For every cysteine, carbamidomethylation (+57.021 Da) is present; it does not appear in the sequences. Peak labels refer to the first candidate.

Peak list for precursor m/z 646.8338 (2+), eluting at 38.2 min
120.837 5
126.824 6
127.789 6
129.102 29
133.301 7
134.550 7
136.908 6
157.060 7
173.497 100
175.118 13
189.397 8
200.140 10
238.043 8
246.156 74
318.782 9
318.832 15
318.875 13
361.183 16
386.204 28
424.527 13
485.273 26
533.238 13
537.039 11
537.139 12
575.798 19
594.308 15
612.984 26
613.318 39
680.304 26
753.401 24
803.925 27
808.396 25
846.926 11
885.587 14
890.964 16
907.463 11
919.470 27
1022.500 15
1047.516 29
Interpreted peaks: 175.118: y1+ +R, 246.156: y2+ +A, 361.183: y3+ +D, 533.238: y5+ +GN[Deamidated], 680.304: y6+ +F, 808.396: y7+ +K, 907.463: y8+ +V, 1022.500: y9+ +D, 575.798: y10++ +K, 386.204: b4+, 485.273: b5+ +V, 1047.516: b10+
First choice: AAKDVKFGN[Deamidated]DAR
Est. probability: 98%
Calculated mass: 1291.6521 Da | Precursor mass error: +0.8 ppm | Share of listed intensity explained: 39% | Bond coverage: 9 of 11

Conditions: The digestion used trypsin. Peptide fragmentation: HCD.